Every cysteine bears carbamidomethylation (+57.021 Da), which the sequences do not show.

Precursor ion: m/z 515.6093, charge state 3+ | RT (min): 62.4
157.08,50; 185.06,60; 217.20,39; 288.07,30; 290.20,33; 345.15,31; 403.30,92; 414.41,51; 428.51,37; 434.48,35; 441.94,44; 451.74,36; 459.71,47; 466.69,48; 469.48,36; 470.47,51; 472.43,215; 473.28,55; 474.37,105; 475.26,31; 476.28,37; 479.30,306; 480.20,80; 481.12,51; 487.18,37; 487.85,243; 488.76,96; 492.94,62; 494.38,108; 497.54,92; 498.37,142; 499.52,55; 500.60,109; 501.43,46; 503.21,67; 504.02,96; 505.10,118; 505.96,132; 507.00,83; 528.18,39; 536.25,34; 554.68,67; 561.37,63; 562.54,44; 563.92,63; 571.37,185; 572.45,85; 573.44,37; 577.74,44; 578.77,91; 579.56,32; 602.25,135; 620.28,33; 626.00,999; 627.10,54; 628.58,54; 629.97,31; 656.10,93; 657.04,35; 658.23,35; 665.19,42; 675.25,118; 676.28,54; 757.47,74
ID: TDALAVEGLNSALDR
How sure: 0.99
Not ruled out: none found
Elemental formula: C64H109N19O25 | Mass error: +14.1 ppm | Share of listed intensity explained: 23% | Bond coverage: 8 of 14 | Order not fixed by the main ion series: T1-D2, A3-A5, E7-G8, L9-N10, D14-R15
Fragment matches:
157.08,50 (?); 185.06,60 (?); 217.20,39 (b2); 288.07,30 (?); 290.20,33 (y2); 345.15,31 (?); 403.30,92 (y3); 414.41,51 (?); 428.51,37 (?); 434.48,35 (?); 441.94,44 (?); 451.74,36 (?); 459.71,47 (?); 466.69,48 (?); 469.48,36 (?); 470.47,51 (?); 472.43,215 (b5); 473.28,55 (b5 M+1); 474.37,105 (y4); 475.26,31 (y4 M+1); 476.28,37 (?); 479.30,306 (?); 480.20,80 (?); 481.12,51 (?); 487.18,37 (?); 487.85,243 (y9^2); 488.76,96 (?); 492.94,62 (?); 494.38,108 (?); 497.54,92 (?); 498.37,142 (?); 499.52,55 (?); 500.60,109 (?); 501.43,46 (?); 503.21,67 (?); 504.02,96 (?); 505.10,118 (?); 505.96,132 (?); 507.00,83 (?); 528.18,39 (?); 536.25,34 (?); 554.68,67 (?); 561.37,63 (y5); 562.54,44 (?); 563.92,63 (?); 571.37,185 (b6); 572.45,85 (b6 M+1); 573.44,37 (?); 577.74,44 (?); 578.77,91 (?); 579.56,32 (?); 602.25,135 (?); 620.28,33 (?); 626.00,999 (?); 627.10,54 (?); 628.58,54 (?); 629.97,31 (?); 656.10,93 (y13-H2O^2); 657.04,35 (?); 658.23,35 (?); 665.19,42 (?); 675.25,118 (?); 676.28,54 (?); 757.47,74 (b8)

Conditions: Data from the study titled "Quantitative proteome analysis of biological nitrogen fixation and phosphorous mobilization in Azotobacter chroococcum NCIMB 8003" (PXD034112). Conditions of this sample: organism: Azotobacter chroococcum; strain: NCIMB 8003; material: cells. The proteins had been digested by trypsin. Tandem mass spectra were obtained on Orbitrap Fusion by means of CID fragmentation. MS2 resolution: low (0.5 m/z tolerance).